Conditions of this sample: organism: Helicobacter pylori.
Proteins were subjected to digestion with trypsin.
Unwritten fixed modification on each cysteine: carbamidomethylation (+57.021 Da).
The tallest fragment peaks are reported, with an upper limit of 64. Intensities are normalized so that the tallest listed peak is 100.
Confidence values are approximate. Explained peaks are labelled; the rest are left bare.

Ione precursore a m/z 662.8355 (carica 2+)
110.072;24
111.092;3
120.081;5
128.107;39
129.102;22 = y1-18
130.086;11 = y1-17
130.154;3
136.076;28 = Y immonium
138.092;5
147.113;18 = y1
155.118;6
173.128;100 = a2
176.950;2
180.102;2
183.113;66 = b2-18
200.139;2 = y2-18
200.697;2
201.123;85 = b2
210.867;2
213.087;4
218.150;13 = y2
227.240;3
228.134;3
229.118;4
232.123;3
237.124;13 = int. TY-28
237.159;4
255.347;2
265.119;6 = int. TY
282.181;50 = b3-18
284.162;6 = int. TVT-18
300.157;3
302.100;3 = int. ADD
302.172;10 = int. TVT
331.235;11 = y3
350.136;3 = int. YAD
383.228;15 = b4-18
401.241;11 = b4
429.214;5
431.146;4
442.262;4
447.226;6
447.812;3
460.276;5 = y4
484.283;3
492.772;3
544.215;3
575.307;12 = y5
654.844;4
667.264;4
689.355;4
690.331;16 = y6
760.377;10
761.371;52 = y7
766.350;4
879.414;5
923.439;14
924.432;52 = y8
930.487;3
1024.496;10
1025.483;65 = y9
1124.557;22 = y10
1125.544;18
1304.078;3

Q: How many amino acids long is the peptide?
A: The peptide has 12 residues.

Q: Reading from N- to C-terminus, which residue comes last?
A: Lysine, written K.

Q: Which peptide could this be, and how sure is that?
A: VTVTYADDQ[Deamidated]LAK, probability 99%

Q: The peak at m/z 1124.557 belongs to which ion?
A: At m/z 1124.557 the ion is y10, which denotes the last 10 residues (VTYADDQLAK), charge 1+.

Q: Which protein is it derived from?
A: DNA protection during starvation protein (dps, P43313, Helicobacter pylori), residues 120 to 131.

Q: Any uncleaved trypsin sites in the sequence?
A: No.

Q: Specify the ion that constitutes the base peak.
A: The peak at m/z 173.128 belongs to a2, i.e. the first 2 residues (VT), charge 1+, minus CO.